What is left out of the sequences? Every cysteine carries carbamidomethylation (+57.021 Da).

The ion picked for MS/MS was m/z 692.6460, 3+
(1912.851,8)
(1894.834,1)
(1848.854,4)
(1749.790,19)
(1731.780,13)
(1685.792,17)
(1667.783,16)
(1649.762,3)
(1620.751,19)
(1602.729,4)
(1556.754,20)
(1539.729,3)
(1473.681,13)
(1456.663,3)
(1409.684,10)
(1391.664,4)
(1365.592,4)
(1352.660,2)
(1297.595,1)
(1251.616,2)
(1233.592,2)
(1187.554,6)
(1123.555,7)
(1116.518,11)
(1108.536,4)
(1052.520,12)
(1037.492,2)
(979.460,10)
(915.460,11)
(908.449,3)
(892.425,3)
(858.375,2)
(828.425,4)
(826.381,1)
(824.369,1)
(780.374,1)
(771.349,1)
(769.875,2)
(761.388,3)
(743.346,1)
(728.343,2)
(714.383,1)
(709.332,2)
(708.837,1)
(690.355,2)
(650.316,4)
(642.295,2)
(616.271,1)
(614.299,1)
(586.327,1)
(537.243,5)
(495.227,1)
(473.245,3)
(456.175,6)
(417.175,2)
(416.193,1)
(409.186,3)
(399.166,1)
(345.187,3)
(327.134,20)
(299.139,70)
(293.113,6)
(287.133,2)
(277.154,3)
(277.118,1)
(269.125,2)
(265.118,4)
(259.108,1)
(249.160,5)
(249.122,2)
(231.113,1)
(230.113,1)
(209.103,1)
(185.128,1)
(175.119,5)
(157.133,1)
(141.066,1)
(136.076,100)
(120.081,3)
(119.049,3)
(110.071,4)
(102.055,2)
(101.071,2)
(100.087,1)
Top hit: YYEFGTQAHSNQIQSM[Oxidation]R
Estimated confidence: high, 99%
Close rivals: none
Formula: C89H130N26O30S | Monoisotopic mass: 2074.9167 Da | Precursor error: -0.2 ppm | Explained intensity: 84% | Bond coverage: 12 of 16 | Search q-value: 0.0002 | Protein: Beta-crystallin A2 (cryba2a, Q6IQU2) | Organism: Danio rerio | Order not shown by the fragments: T6-Q7, N11-I13, S15-M16
Interpreted peaks: 175.119 [y1]; 409.186 [y3]; 537.243 [y4]; 269.125 [y4++]; 892.425 [y7]; 979.460 [y8]; 1116.518 [y9]; 1187.554 [y10]; 708.837 [y12++]; 1473.681 [y13]; 1620.751 [y14]; 1749.790 [y15]; 1912.851 [y16]; 327.134 [b2]; 456.175 [b3]; 345.187 [y3-CH4SO]; 473.245 [y4-CH4SO]; 586.327 [y5-CH4SO]; 714.383 [y6-CH4SO]; 828.425 [y7-CH4SO]; 915.460 [y8-CH4SO]; 1052.520 [y9-CH4SO]; 1123.555 [y10-CH4SO]; 1251.616 [y11-CH4SO]; 1297.595 [y11-H2O]; 1352.660 [y12-CH4SO]; 1409.684 [y13-CH4SO]; 1456.663 [y13-NH3]; 728.343 [y13-H2O++]; 1556.754 [y14-CH4SO]; 1602.729 [y14-H2O]; 1685.792 [y15-CH4SO]; 1731.780 [y15-H2O]; 1848.854 [y16-CH4SO]; 1894.834 [y16-H2O]; 299.139 [a2]; 209.103 [internal-AH]; 230.113 [internal-TQ]; 249.122 [internal-EF-CO]; 259.108 [internal-EF-H2O]; 265.118 [internal-YE-CO]; 277.118 [internal-EF]; 287.133 [internal-GTQ]; 293.113 [internal-YE]; 101.071 [imm(Q)]; 102.055 [imm(E)]; 110.071 [imm(H)]; 120.081 [imm(F)]; 136.076 [imm(Y)]; 709.332 [y12++ isotope]

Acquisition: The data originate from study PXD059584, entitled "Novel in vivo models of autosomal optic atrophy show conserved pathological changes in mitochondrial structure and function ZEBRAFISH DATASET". The sample analysed here came from Danio rerio. Proteins were proteolysed with trypsin. The instrument was Q Exactive. Charge deconvolution was applied to those fragments whose charge was readable.